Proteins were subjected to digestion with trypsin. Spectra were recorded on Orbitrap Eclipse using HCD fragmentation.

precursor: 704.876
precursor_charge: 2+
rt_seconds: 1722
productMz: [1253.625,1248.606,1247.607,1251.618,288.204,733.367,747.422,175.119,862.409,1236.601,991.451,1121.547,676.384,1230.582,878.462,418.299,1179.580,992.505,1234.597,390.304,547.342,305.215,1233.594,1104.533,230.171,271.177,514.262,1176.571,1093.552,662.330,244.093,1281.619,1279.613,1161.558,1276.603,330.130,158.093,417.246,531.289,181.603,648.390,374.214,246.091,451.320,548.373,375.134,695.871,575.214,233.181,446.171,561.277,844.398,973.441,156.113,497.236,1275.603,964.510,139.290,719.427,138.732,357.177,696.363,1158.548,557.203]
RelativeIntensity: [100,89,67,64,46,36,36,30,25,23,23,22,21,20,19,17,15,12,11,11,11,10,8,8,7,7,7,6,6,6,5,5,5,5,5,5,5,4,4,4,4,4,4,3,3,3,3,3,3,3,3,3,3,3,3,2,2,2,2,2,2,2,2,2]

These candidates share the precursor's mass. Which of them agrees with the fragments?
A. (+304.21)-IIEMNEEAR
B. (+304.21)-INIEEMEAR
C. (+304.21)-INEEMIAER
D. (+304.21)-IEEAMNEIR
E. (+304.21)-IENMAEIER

Answer: D
Matched b and y ions by option: 3 for A, 3 for B, 3 for C, 15 for D and 7 for E.

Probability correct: 0.99
Assigned peaks: y2 288.204, y6 733.367, b4 747.422, y1 175.119, y7 862.409, y8 991.451, b7 1121.547, b3 676.384, b5 878.462, b1 418.299, b6 992.505, a1 390.304, b2 547.342, whole tag 305.215, y2-NH3 271.177, y4-NH3 514.262, a7 1093.552, y5 662.330, NE internal 244.093, EEA internal 330.130, y1-NH3 158.093, y3 417.246, y4 531.289, a3 648.390, MN internal 246.091, MNE internal 375.134, p-H2O²⁺ 695.871, EAMN internal 446.171, y7-H2O 844.398, y8-H2O 973.441, a6 964.510, a4 719.427, NEI internal 357.177, p-NH3²⁺ 696.363